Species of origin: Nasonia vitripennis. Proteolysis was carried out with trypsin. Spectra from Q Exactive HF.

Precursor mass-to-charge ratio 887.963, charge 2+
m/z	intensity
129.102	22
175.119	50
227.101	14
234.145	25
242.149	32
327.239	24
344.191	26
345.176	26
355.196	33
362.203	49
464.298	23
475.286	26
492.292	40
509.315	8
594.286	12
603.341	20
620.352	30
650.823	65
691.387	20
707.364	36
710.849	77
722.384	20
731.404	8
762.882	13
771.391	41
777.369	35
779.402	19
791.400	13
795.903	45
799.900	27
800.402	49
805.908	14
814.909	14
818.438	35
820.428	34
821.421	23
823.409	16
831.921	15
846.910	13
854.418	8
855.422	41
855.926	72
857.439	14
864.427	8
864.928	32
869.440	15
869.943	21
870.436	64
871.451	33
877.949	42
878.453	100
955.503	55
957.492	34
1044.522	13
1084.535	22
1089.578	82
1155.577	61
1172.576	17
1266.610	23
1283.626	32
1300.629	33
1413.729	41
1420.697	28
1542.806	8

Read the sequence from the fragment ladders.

At charge 2+, a precursor m/z of 887.963 gives a neutral mass of 1773.911 Da.

y ions: C-terminus first, starting mass water plus a proton (19.018):
y2 234.145: +215.127 = a gap (could be K + S, in either order)
y3 362.203: +128.058 = Q
y4 475.286: +113.083 = L/I
y5 603.341: +128.055 = Q
y6 731.404: +128.063 = Q
y7 818.438: +87.034 = S
y8 955.503: +137.065 = H
y9 1084.535: +129.032 = E
y10 1155.577: +71.042 = A
y11 1283.626: +128.049 = Q
y12 1420.697: +137.071 = H
Interval from the last y ion to the full peptide (MH+): 354.22 = residues not identified by this step

Here is the b series, read from the N-terminus and starting from a proton (1.007):
b 242.149: +241.142 = a gap (could be L/I + Q, in either order)
b 492.292: +250.143 = a gap (could be H + L/I, in either order)
b 620.352: +128.060 = Q
b 691.387: +71.035 = A
b 820.428: +129.041 = E
b 957.492: +137.064 = H
b 1044.522: +87.030 = S
b 1172.576: +128.054 = Q
b 1300.629: +128.053 = Q
b 1413.729: +113.100 = L/I
Remainder from the last b ion to MH+ minus water: 343.18 = residues not identified by this step

From b 242.149, y 1420.697 and the neutral mass: 113.08 = L/I

Putting the steps together: [241.142 Da]LHQAEHSQQLQ[215.127 Da]. This is not a full sequence. Mass does not tell L from I, so L stands for either.

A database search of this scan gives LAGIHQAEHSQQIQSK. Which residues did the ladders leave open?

LAG accounts for the 241.142 gap (calc. 241.143).
SK accounts for the 215.127 gap (calc. 215.127).
Calculated mass 1773.912 Da; observed 1773.911 Da.

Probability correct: 99%
Interpreted peaks: 129.102 (y1-18); 234.145 (y2); 242.149 (b3); 344.191 (y3-18); 345.176 (y3-17); 362.203 (y3); 464.298 (a5); 475.286 (y4); 492.292 (b5); 603.341 (y5); 620.352 (b6); 650.823 (b12(2+)); 691.387 (b7); 707.364 (b13(2+)); 710.849 (y12(2+)); 731.404 (y6); 762.882 (b14-17(2+)); 771.391 (b14(2+)); 795.903 (y14(2+)); 805.908 (b15-18(2+)); 814.909 (b15(2+)); 818.438 (y7); 820.428 (b8); 955.503 (y8); 957.492 (b9); 1044.522 (b10); 1084.535 (y9); 1155.577 (y10); 1172.576 (b11); 1266.610 (y11-17); 1283.626 (y11); 1300.629 (b12); 1413.729 (b13); 1420.697 (y12)